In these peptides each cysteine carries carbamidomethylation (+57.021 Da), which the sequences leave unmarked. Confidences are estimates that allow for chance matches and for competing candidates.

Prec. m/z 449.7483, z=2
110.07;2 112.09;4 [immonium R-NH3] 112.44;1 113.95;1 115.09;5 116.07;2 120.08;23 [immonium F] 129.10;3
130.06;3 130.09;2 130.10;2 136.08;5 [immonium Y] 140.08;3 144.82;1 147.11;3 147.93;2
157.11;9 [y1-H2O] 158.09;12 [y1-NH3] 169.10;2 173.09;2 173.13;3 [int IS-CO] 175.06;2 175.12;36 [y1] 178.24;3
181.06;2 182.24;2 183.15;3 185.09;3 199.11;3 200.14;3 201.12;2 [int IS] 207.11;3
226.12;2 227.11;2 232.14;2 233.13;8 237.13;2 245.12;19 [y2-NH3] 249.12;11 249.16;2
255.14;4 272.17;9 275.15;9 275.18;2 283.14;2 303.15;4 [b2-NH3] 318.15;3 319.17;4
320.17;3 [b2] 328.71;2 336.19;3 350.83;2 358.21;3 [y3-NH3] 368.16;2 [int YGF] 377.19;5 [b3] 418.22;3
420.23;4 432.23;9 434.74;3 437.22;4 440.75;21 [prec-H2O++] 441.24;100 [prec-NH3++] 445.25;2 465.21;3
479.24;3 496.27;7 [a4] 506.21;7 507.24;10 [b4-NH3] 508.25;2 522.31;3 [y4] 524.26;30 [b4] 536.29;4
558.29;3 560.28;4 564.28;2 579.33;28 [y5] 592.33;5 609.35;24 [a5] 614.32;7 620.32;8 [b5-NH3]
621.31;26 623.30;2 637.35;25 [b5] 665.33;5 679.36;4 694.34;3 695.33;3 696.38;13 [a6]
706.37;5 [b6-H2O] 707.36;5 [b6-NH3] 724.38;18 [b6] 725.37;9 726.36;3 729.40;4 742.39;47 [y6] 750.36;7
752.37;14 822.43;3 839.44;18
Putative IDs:
- RYGFISR (confidence 99%)
PTMs: none | Molecular formula: C41H63N13O10 | Mass error: -0.0 ppm | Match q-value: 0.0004 | Stretches of unproven order: none

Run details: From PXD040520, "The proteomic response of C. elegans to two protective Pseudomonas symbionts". The sample is from Caenorhabditis elegans. The sample: material: whole body; genotype: wild type; treatment: Escherichia coli OP50 (control); time: 12 h post L4 (young adult); medium: peptone-free medium plates. For digestion, trypsin was used. Fragmentation was carried out by HCD, with Orbitrap Fusion Lumos as the instrument.